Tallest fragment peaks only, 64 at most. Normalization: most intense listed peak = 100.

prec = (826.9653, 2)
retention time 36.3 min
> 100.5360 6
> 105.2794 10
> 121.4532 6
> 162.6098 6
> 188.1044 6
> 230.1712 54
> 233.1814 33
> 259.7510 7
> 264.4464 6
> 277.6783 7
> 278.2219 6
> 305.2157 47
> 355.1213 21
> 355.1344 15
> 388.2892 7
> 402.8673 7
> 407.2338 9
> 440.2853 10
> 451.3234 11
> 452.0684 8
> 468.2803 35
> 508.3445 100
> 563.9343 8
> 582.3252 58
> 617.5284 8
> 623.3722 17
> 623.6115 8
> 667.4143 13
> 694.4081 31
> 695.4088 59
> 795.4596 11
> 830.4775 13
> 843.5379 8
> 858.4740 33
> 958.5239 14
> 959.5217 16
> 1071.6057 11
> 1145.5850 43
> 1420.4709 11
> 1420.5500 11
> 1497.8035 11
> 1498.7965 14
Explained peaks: y1 +K(tmtpro) = 451.3234; y2 +G = 508.3445; y3 +D = 623.3722; y4 +A = 694.4081; y5 +T = 795.4596; y6 +Y = 958.5239; y7 +L = 1071.6057; b1 +(tmtpro)-Y = 468.2803; b2 +N = 582.3252; b3 +L = 695.4088; b4 +Y = 858.4740; b5 +T = 959.5217; b7 +AD = 1145.5850; a1 = 440.2853; a3 = 667.4143; a4 = 830.4775; intact tag = 305.2157
Sequence: (tmtpro)-YNLYTADGK(tmtpro) - 0.99
Share of listed intensity explained: 64%
Bonds covered: 8 of 8
Protein's organism: Mus musculus
Neutral mass: 1651.916 Da
Residues the ladder does not order: none

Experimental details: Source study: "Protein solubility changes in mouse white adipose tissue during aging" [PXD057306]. Sampled organism(s): Mus musculus. Enzyme: trypsin. Instrument = Q Exactive HF; fragmentation = HCD.